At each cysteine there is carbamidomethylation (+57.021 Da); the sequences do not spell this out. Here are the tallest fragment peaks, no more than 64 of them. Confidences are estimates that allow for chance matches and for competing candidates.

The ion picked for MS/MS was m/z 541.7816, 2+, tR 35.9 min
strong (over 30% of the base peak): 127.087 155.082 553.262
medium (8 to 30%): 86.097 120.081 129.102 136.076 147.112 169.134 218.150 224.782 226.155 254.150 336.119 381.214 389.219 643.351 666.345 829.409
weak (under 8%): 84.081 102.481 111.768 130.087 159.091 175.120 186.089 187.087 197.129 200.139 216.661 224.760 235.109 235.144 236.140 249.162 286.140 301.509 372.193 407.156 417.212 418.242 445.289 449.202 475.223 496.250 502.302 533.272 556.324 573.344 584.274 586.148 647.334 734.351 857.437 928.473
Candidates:
  GPVYIGDYAK (prob. 99%)
Mods: none
Elemental formula: C51H75N11O15
Theoretical neutral mass: 1081.5444 Da
Explained intensity: 79%
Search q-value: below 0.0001
Protein: Mannose-1-phosphate guanyltransferase (OGH68_05600, A0ABY6IHB4)
Residues: 4-13
Organism: Streptomyces peucetius
Neutral mass: 1081.549 Da
Order not shown by the fragments: G1-P2, G6-D7
Interpreted peaks:
155.082  b2
127.087  a2
553.262  y5
829.409  y7
86.097  immonium L/I
666.345  y6
136.076  immonium Y
254.150  b3
226.155  a3
169.134  int(PV-CO)
381.214  y3
336.119  int(GDY)
218.150  y2
129.102  y1-H2O
147.112  y1
389.219  a4
928.473  y8
407.156  int(GDYA)
197.129  int(PV)
84.081  immonium K-NH3
449.202  int(YIGD)
130.087  y1-NH3
200.139  y2-H2O
286.140  int(IGD)
236.140  b3-H2O
235.109  int(YA)
417.212  b4
533.272  parent-NH3++

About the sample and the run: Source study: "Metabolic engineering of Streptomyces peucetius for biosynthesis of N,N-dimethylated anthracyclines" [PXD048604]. Species: Streptomyces peucetius subsp. caesius. Peptides were produced with trypsin as the protease. Instrument and fragmentation method: Q Exactive HF, HCD.